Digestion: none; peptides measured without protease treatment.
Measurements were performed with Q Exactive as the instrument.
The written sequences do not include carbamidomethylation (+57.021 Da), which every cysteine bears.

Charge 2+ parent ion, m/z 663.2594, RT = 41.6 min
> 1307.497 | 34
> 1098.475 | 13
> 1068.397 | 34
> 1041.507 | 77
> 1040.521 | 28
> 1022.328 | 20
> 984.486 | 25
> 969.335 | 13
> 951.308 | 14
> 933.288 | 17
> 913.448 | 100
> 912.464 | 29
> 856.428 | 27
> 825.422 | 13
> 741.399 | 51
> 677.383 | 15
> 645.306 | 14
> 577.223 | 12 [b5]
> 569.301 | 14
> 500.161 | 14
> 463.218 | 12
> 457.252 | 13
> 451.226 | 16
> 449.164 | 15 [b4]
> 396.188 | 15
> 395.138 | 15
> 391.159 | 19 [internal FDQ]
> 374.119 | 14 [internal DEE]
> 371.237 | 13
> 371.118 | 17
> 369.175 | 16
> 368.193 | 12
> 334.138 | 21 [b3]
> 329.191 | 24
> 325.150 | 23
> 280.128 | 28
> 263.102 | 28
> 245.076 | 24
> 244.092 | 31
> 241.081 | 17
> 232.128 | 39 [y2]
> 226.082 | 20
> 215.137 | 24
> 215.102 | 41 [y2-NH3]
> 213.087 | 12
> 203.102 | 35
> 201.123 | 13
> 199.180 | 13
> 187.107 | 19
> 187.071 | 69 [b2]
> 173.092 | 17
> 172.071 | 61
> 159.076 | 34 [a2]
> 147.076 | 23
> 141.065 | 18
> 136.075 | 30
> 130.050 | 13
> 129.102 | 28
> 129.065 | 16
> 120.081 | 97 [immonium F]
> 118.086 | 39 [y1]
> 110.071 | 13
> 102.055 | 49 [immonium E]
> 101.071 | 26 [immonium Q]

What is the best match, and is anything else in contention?
GEFDQGSDEENV, 99%

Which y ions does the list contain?
y1 and y2.

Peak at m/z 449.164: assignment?
The ion observed at m/z 449.164 is b4. It represents the first 4 residues (GEFD), charge 1+.

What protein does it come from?
Chymotrypsinogen B (Ctrb1, Q9CR35), residues 87 to 98.

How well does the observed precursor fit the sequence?
The theoretical value, m/z 663.2600, yields a relative error of -1.0 ppm.